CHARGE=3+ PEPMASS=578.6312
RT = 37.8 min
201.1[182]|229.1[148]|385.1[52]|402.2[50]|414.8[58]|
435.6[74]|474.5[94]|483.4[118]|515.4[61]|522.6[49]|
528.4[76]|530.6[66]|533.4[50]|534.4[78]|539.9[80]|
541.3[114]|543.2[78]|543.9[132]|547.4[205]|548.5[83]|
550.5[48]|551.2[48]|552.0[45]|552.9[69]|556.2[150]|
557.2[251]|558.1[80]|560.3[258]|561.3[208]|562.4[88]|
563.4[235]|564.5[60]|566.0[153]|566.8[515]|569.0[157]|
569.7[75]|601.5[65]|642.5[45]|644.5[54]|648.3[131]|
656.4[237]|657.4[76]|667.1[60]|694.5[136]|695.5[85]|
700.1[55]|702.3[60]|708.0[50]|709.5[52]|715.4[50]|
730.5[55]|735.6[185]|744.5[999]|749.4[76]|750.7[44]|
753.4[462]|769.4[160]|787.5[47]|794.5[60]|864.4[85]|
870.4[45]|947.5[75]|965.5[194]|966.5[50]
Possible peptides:
- DIAEQVITDTTEAVTK | firm
Modifications: none; Calculated mass: 1732.8731 Da; Precursor mass error: -0.8 ppm; Bonds covered: 10 of 15; Precursor neutral mass: 1732.872 Da; Residues the ladder does not order: D1-I2, A3-Q5, E12-A13, V14-T15
Peak identities: y5+ at 547.4; y6+ at 648.3; y7+ at 749.4; y8+ at 864.4; y9+ at 965.5; y9++ at 483.4; y10++ at 539.9; y14++ at 753.4; b2+ at 229.1; b5+ at 557.2; b6+ at 656.4; b7+ at 769.4; b8+ at 870.4; b10++ at 543.9; b13++ at 694.5; b15++ at 794.5; y9-H2O+ at 947.5; y9-H2O++ at 474.5; a2+ at 201.1; y5+ isotope at 548.5; b5+ isotope at 558.1; b6+ isotope at 657.4; y9+ isotope at 966.5

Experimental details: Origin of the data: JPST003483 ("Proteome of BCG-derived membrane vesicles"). The sample comes from Mycobacterium tuberculosis variant bovis BCG. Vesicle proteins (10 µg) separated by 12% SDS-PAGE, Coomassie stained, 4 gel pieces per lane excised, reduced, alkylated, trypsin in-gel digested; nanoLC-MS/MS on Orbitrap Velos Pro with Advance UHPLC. Conditions of this sample: strain: BCG; material: membrane vesicles; extract: SDS-PAGE in-gel tryptic digest. Protease: trypsin. The data come from LTQ Orbitrap Velos Pro. The fragment scans are low resolution (about ±0.5 m/z).